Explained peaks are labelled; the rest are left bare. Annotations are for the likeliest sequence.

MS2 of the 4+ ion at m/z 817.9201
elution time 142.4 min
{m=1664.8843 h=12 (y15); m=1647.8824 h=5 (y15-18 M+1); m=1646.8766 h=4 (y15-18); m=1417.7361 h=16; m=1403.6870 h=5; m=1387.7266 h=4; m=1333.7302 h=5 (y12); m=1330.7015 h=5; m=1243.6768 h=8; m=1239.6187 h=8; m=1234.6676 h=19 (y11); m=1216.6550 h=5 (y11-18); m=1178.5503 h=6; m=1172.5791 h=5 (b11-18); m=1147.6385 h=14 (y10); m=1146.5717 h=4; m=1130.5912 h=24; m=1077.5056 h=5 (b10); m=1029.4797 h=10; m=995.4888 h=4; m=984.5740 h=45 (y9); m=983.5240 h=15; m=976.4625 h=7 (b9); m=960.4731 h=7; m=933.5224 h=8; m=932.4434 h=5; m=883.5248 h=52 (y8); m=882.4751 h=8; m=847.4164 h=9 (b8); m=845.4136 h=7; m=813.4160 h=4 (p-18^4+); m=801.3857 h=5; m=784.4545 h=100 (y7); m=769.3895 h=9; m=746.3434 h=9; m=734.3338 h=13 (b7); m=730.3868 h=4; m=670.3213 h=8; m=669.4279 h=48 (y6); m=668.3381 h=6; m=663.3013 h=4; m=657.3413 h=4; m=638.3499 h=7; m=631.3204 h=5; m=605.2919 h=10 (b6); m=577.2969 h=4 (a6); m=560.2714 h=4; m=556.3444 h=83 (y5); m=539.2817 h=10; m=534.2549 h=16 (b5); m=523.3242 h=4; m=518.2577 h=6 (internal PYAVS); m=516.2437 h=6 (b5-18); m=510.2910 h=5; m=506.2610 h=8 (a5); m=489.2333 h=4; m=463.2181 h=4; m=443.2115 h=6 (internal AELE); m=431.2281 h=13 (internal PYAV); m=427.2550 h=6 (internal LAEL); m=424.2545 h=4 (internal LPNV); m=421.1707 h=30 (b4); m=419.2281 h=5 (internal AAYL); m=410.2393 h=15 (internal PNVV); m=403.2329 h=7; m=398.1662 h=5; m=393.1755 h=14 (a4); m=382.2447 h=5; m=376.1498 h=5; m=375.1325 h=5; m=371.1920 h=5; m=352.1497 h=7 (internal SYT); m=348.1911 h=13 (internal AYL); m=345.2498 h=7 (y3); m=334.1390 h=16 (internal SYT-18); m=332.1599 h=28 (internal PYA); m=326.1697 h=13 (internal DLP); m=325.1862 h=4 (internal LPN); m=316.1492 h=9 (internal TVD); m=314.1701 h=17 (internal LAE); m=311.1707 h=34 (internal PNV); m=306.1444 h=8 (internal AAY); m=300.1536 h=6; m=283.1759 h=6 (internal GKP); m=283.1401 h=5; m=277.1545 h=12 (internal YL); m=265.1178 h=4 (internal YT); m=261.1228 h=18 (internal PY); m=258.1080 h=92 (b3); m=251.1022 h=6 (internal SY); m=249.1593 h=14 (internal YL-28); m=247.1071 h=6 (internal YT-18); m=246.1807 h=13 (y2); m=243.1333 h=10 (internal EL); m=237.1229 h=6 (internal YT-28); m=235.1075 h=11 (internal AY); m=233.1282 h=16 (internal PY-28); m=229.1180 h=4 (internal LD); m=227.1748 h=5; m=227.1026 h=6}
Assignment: DAAYLAELETLDNGKPYAVSYTVDLPNVVK (99%)
Modifications: none
Chemical formula: C148H230N34O49
Mass error: -1.2 ppm
Share of listed intensity explained: 77%
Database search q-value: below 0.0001
Taxon: Dicentrarchus labrax
Precursor neutral mass: 3267.651 Da

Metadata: The analysed material came from Dicentrarchus labrax. Experimental condition: material: liver; time: 85 days of feeding. Cleavage enzyme: trypsin. Instrument = Q Exactive.